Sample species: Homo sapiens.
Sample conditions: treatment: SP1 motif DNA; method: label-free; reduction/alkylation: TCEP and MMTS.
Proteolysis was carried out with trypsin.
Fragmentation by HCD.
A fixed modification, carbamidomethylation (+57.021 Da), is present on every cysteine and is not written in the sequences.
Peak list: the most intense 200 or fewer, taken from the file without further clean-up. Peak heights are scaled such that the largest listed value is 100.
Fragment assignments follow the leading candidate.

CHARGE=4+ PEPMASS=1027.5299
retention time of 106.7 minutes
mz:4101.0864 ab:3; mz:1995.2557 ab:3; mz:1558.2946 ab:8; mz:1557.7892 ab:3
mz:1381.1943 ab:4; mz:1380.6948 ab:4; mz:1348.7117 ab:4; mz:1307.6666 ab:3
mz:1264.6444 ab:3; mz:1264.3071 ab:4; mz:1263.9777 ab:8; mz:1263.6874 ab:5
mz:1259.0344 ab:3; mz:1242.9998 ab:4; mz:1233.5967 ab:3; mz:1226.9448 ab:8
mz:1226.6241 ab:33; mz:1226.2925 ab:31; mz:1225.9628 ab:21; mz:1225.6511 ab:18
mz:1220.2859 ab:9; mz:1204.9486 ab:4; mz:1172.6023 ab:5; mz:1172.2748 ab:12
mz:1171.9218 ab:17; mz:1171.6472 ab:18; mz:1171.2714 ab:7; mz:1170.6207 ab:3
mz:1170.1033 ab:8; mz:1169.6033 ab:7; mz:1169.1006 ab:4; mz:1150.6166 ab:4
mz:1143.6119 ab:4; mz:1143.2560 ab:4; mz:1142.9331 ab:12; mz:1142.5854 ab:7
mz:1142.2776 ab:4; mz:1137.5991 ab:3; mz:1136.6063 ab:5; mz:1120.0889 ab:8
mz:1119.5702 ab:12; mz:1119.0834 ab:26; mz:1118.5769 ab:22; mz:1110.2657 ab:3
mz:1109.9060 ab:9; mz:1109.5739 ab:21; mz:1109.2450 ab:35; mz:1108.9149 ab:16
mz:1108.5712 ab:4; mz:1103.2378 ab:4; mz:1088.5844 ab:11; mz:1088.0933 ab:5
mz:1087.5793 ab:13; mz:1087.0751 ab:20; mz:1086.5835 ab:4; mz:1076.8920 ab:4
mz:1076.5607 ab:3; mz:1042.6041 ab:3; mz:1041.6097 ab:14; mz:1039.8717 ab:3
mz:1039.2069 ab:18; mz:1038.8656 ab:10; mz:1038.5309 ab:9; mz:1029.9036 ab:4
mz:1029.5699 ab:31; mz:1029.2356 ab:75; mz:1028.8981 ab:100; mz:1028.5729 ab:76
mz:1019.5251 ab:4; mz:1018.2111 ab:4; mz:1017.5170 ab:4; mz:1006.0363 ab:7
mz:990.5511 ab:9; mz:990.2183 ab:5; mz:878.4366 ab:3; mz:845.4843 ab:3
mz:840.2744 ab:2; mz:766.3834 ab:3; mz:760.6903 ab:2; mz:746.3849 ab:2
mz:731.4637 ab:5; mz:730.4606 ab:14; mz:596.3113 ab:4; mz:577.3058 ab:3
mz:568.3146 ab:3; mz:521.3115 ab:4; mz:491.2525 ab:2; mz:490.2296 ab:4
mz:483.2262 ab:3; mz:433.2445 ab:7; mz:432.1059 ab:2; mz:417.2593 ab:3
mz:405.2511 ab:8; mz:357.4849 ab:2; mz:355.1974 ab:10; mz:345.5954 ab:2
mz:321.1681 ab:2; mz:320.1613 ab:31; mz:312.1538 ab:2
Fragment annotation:
417.2593	y3
730.4606	y6
845.4843	y7
1041.6097	y9
521.3115	y9^2
1118.5769	y20^2
1169.1006	y21^2
1038.5309	y27^3
1108.5712	y29^3
1142.2776	y30^3
1171.2714	y31^3
320.1613	b3
433.2445	b4
596.3113	b5
1348.7117	b12
577.3058	y10-NH3^2
1086.5835	y20-CH4SO^2
766.3834	b7-H2O
1169.6033	b21-NH3^2
405.2511	a4
568.3146	a5
312.1538	internal PVD
355.1974	internal PEK
321.1681	b3 13C
731.4637	y6 13C
1038.8656	y27^3 13C
1039.2069	y27^3 13C2
1042.6041	y9 13C
1119.0834	y20^2 13C
1170.1033	b21-NH3^2 13C
Top hit: YGVIYSTPLPEKFFQTPEGLSHGIQM(+15.99)EPVDLTVNKR
Confidence: fairly high, 90%
Elemental formula: C187H288N46O56S | Calculated monoisotopic mass: 4106.0823 Da | Precursor error: +2.0 ppm | Intensity explained: 24% | Neutral mass: 4106.090 Da